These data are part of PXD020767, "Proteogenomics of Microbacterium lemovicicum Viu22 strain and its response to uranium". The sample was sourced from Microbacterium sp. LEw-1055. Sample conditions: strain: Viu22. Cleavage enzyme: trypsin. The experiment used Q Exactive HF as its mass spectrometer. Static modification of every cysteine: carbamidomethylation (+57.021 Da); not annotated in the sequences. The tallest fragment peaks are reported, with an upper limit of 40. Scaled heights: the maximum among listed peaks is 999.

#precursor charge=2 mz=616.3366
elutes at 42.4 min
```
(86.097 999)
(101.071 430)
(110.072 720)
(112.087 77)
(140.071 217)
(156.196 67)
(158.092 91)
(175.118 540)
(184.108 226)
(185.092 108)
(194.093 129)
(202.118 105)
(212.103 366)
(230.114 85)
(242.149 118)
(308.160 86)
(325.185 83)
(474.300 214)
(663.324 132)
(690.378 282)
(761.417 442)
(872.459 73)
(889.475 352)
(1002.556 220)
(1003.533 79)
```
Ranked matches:
1. QTLQASESLVR (prob. 99%)
Modifications: none
Molecular formula: C51H90N16O19
Theoretical neutral mass: 1230.6568 Da
Error: +1.5 ppm
Matched intensity: 72%
Bonds covered: 6 of 10
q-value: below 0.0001
Peak labels:
- immonium L/I, 86.097
- a1, 101.071
- immonium R-NH3, 112.087
- y1-NH3, 158.092
- y1, 175.118
- a2, 202.118
- b2-H2O, 212.103
- b2, 230.114
- int LQ, 242.149
- b3-H2O, 325.185
- y4, 474.300
- y6, 690.378
- y7, 761.417
- y8-NH3, 872.459
- y8, 889.475
- y9, 1002.556